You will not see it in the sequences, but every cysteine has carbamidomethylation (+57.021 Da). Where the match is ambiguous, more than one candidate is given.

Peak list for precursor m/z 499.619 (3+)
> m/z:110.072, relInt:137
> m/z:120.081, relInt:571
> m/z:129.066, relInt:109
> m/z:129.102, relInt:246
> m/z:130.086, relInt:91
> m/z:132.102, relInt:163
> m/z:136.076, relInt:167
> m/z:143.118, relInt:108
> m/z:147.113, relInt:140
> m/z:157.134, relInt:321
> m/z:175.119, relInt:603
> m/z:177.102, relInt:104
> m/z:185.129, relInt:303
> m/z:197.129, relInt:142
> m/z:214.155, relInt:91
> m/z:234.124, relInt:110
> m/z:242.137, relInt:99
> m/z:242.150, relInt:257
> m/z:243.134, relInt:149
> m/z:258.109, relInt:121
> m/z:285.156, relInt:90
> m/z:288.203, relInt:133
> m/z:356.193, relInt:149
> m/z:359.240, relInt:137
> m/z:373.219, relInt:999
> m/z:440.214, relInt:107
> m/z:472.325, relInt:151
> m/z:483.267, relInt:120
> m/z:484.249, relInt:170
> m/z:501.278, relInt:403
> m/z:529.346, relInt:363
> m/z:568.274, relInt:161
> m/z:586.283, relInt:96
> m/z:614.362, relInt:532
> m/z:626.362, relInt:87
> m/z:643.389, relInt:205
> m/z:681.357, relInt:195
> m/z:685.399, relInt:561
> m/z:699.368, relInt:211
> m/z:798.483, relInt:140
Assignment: QLSAEGLLALQPTR
Certainty: 0.98
Alternatives: none
Formula: C65H113N19O21
Monoisotopic mass: 1495.8358 Da
Matched intensity: 61%
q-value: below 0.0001
Protein: Heme transporter protein HuvB, putative periplasmic binding protein (huvB, B6EN28)
Location: 76-89
Protein's organism: Aliivibrio salmonicida
Residues the ladder does not order: Q1-L2, S3-G6, P12-T13
Ion assignments:
> m/z:110.072, relInt:137, assignment:n/a
> m/z:120.081, relInt:571, assignment:n/a
> m/z:129.066, relInt:109, assignment:n/a
> m/z:129.102, relInt:246, assignment:n/a
> m/z:130.086, relInt:91, assignment:n/a
> m/z:132.102, relInt:163, assignment:n/a
> m/z:136.076, relInt:167, assignment:n/a
> m/z:143.118, relInt:108, assignment:n/a
> m/z:147.113, relInt:140, assignment:n/a
> m/z:157.134, relInt:321, assignment:int(LA-CO)
> m/z:175.119, relInt:603, assignment:y1
> m/z:177.102, relInt:104, assignment:n/a
> m/z:185.129, relInt:303, assignment:int(LA)
> m/z:197.129, relInt:142, assignment:n/a
> m/z:214.155, relInt:91, assignment:a2
> m/z:234.124, relInt:110, assignment:n/a
> m/z:242.137, relInt:99, assignment:y4-H2O++
> m/z:242.150, relInt:257, assignment:b2
> m/z:243.134, relInt:149, assignment:n/a
> m/z:258.109, relInt:121, assignment:int(AEG)
> m/z:285.156, relInt:90, assignment:n/a
> m/z:288.203, relInt:133, assignment:n/a
> m/z:356.193, relInt:149, assignment:y3-NH3
> m/z:359.240, relInt:137, assignment:n/a
> m/z:373.219, relInt:999, assignment:y3
> m/z:440.214, relInt:107, assignment:n/a
> m/z:472.325, relInt:151, assignment:n/a
> m/z:483.267, relInt:120, assignment:y4-H2O
> m/z:484.249, relInt:170, assignment:y4-NH3
> m/z:501.278, relInt:403, assignment:y4
> m/z:529.346, relInt:363, assignment:n/a
> m/z:568.274, relInt:161, assignment:b6-H2O
> m/z:586.283, relInt:96, assignment:b6
> m/z:614.362, relInt:532, assignment:y5
> m/z:626.362, relInt:87, assignment:n/a
> m/z:643.389, relInt:205, assignment:n/a
> m/z:681.357, relInt:195, assignment:b7-H2O
> m/z:685.399, relInt:561, assignment:y6
> m/z:699.368, relInt:211, assignment:b7
> m/z:798.483, relInt:140, assignment:y7

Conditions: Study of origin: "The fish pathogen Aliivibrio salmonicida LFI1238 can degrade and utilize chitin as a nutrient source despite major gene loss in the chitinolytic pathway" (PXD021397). The sample material stems from Aliivibrio salmonicida LFI1238. Recorded for this sample: strain: LFI1238; medium: minimal medium with 1% beta-chitin as sole carbon source; time: mid-exponential phase. Protease: trypsin. Instrument: Q Exactive; fragmentation: HCD.